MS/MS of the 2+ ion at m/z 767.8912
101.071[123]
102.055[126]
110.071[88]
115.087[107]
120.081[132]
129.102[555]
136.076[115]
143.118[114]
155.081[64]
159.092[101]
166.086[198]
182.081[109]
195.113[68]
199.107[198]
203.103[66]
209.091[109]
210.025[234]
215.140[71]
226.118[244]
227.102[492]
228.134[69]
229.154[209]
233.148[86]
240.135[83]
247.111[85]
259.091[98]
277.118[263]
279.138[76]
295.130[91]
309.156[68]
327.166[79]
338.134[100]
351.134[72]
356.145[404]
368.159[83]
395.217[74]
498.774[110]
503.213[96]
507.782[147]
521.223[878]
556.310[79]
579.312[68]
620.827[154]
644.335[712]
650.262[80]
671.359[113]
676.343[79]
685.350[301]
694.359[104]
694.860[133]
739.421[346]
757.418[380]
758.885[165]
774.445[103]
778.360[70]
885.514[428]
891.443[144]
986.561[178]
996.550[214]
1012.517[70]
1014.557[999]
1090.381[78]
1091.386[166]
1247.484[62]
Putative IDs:
  ATRSLDIKEPEEF: almost certain, 99%
Chemical formula: C67H107N17O24; Share of listed intensity explained: 64%; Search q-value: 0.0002; Protein's organism: Homo sapiens; Residues whose order the peaks leave open: A1-D6
Labelled peaks: 166.086 -> y1, 295.130 -> y2, 521.223 -> y4, 650.262 -> y5, 778.360 -> y6, 891.443 -> y7, 644.335 -> b6, 757.418 -> b7, 885.514 -> b8, 1014.557 -> b9, 507.782 -> b9^2, 556.310 -> b10^2, 620.827 -> b11^2, 685.350 -> b12^2, 277.118 -> y2-H2O, 503.213 -> y4-H2O, 155.081 -> b2-H2O, 996.550 -> b9-H2O, 498.774 -> b9-H2O^2, 676.343 -> b12-H2O^2, 986.561 -> a9, 758.885 -> parent-H2O^2, 199.107 -> internal EP-CO, 209.091 -> internal EP-H2O, 227.102 -> internal EP, 259.091 -> internal EE, 338.134 -> internal EPE-H2O, 356.145 -> internal EPE, 102.055 -> E immonium, 120.081 -> F immonium

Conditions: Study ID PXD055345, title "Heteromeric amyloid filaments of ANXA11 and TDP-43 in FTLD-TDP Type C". This sample is of Homo sapiens origin. Sample details: material: prefrontal cortex, sarkosyl-insoluble filament extract; clinical group: FTLD-TDP type C; extract: sarkosyl-insoluble, chymotrypsin digest; fraction: 1. Digestion: chymotrypsin. Data were collected with HCD fragmentation on Q Exactive Plus.